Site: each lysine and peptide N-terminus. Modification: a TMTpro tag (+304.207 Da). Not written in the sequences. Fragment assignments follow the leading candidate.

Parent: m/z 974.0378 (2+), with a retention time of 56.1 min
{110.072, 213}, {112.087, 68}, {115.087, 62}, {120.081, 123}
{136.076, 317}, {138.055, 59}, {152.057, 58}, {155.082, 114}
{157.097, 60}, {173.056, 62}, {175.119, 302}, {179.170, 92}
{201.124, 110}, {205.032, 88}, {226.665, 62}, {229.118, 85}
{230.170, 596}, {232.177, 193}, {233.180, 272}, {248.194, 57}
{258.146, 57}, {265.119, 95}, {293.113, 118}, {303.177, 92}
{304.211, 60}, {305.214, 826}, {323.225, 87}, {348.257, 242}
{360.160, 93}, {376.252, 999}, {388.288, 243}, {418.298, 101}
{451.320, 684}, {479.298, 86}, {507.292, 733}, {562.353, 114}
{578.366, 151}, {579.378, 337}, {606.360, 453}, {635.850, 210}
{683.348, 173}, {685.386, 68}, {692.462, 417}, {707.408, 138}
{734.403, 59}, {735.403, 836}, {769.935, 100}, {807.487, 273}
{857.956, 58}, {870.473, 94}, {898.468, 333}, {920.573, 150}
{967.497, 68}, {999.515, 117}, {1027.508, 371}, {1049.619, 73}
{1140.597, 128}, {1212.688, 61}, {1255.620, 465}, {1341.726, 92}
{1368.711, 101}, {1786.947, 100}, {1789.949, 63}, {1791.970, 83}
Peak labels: y1 +K 451.320, y2 +Q 579.378, y3 +L 692.462, y4 +D 807.487, y5 +I 920.573, y6 +E 1049.619, y7 +Y 1212.688, y8 +E 1341.726, b1 +A 376.252, b2 +M 507.292, b3 +V 606.360, b4 +E 735.403, b5 +Y 898.468, b6 +E 1027.508, b7 +I 1140.597, b8 +D 1255.620, b9 +L 1368.711, y2-NH3 562.353, a1 348.257, a2 479.298, a3 578.366, a4 707.408, a5 870.473, a6 999.515, internal VE-CO 201.124, internal VE 229.118, internal EY-CO 265.119, internal EY 293.113, internal MVE 360.160, imm Y 136.076, cleaved tag 305.214
Candidate: AMVEYEIDLQK
Estimated confidence: near certain, 99%
Theoretical neutral mass: 1946.0680 Da | Mass error: -3.6 ppm | Matched intensity: 69% | Source protein: Poly [ADP-ribose] polymerase 1 (PARP1, P09874) | Location: 685-695 | Organism: Homo sapiens | Order not shown by the fragments: none

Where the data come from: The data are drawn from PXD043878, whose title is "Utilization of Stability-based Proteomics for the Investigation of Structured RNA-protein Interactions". Sample species: Homo sapiens. Proteins were digested with trypsin. Fragmentation was carried out by HCD, with Orbitrap Exploris 480 as the instrument.